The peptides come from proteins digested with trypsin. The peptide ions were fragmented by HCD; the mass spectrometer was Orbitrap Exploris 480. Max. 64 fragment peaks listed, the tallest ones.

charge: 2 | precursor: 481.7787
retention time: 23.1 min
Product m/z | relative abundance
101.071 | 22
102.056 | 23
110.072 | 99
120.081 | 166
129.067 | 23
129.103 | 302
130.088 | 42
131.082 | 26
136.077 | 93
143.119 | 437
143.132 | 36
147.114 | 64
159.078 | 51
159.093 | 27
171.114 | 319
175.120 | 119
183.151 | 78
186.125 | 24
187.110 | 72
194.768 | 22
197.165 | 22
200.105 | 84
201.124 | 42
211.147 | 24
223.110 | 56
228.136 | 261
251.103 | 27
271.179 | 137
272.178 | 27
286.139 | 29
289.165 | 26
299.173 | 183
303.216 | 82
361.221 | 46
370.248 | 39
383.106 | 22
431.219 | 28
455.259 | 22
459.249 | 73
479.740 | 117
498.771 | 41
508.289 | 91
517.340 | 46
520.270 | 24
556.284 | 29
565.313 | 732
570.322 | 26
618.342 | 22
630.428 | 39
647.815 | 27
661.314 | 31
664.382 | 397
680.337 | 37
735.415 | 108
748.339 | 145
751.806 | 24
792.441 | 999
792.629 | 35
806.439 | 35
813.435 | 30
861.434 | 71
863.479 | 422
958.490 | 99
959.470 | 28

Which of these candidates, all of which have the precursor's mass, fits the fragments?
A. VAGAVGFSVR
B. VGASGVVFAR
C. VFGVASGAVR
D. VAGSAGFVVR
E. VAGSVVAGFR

The answer is A, VAGAVGFSVR. Count of matched b and y ions: 12 for A, 6 for B, 2 for C, 6 for D and 6 for E.

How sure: 99%
Identified fragments:
ion	m/z
y8	792.441
y5	565.313
a2	143.119
y9	863.479
y6	664.382
b2	171.114
b3	228.136
b4	299.173
imm(F)	120.081
a4	271.179
y1	175.120
y7	735.415
y4	508.289
internal-AGA	200.105
internal-SV	187.110
y3	361.221
internal-AG	129.067
b6	455.259
internal-AG-CO	101.071